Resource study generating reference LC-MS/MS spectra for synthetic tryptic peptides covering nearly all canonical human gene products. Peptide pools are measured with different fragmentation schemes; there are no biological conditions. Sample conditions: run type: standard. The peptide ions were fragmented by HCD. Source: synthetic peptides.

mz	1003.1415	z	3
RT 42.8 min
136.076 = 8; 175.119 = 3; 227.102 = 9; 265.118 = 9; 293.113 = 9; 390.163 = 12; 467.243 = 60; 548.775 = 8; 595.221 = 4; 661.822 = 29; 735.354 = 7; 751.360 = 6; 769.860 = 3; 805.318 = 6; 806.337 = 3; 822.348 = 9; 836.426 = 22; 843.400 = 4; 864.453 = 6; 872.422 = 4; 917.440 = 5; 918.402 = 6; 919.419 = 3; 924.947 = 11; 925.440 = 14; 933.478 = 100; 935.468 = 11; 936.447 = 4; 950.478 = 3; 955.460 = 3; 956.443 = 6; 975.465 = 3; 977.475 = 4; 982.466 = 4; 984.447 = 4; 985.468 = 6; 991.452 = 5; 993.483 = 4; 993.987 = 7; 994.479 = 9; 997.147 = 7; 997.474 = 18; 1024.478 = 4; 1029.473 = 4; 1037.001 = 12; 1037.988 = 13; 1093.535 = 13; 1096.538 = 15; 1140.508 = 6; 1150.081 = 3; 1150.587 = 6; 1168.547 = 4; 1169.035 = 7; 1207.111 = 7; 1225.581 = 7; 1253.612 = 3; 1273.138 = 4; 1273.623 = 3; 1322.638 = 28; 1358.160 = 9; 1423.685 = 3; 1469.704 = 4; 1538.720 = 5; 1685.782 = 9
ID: YEGNMNIISSKSVDFPEYPPSSNYIR (0.99)
Formula: C134H199N33O44S; Intensity explained: 75%; Bonds covered: 14 of 25
Fragment ions: y8 = 933.478; y8++ = 467.243; y11++ = 661.822; y11 = 1322.638; y7 = 836.426; precursor-NH3+++ = 997.474; y9 = 1096.538; y19++ = 1093.535; y18++ = 1037.001; int(PEY) = 390.163; b2 = 293.113; int(PE) = 227.102; b15 = 1685.782; a2 = 265.118; b7 = 822.348; y24++ = 1358.160; y9++ = 548.775; immonium Y = 136.076; y21++ = 1207.111; y10 = 1225.581; y17++ 13C = 993.987; y12++ = 735.354; precursor-H2O+++ = 997.147; b8-NH3 = 918.402; b7-NH3 = 805.318; y20++ 13C = 1150.587; b17++ = 956.443; b14 = 1538.720; b15++ = 843.400; y17++ = 993.483; y12 = 1469.704; b5 = 595.221; y1 = 175.119; b14++ = 769.860; y20++ = 1150.081; b13 = 1423.685